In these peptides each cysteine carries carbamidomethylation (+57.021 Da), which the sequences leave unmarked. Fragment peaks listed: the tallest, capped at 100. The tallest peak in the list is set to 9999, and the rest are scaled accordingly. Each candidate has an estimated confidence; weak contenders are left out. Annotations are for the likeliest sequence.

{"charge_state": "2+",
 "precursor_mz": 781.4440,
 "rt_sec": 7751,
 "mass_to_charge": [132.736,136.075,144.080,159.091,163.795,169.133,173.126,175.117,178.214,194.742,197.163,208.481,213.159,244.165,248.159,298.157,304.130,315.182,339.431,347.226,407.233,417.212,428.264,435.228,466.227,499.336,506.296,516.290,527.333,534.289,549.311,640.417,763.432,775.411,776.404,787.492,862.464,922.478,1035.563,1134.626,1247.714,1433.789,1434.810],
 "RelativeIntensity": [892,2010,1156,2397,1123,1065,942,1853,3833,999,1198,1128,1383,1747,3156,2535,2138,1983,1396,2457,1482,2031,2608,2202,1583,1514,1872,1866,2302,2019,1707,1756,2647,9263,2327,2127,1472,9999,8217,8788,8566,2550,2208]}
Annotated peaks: 175.12 y1+, 549.31 y5+, 775.41 y7+, 922.48 y8+, 1035.56 y9+, 1134.63 y10+, 1247.71 y11+, 1433.79 y12+, 315.18 b2+, 428.26 b3+, 527.33 b4+, 640.42 b5+, 787.49 b6+, 298.16 b2-NH3+, 499.34 a4+, 213.16 internal-IV, 159.09 immonium W
Top hit: KWIVLFPEGGFLR
ID confidence: 0.99
Modified residues: none | Molecular formula: C78H116N18O16 | Theoretical neutral mass: 1560.8817 Da | Mass error: -5.3 ppm | Bond coverage: 8 of 12 | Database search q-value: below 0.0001 | Protein match: Acyl-CoA:lysophosphatidylglycerol acyltransferase 1 (LPGAT1, Q92604) | Organism: Homo sapiens | Order not fixed by the main ion series: P7-E8, G9-L12

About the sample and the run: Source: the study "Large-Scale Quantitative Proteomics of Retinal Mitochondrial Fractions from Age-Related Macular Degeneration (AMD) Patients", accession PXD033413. The biological source of the sample is Homo sapiens. Recorded for this sample: material: retinal pigment epithelium, organelle-enriched fraction; clinical group: no AMD (Minnesota Grading System stage 1). Proteins were digested with trypsin. The mass spectrometer was Orbitrap Fusion Lumos.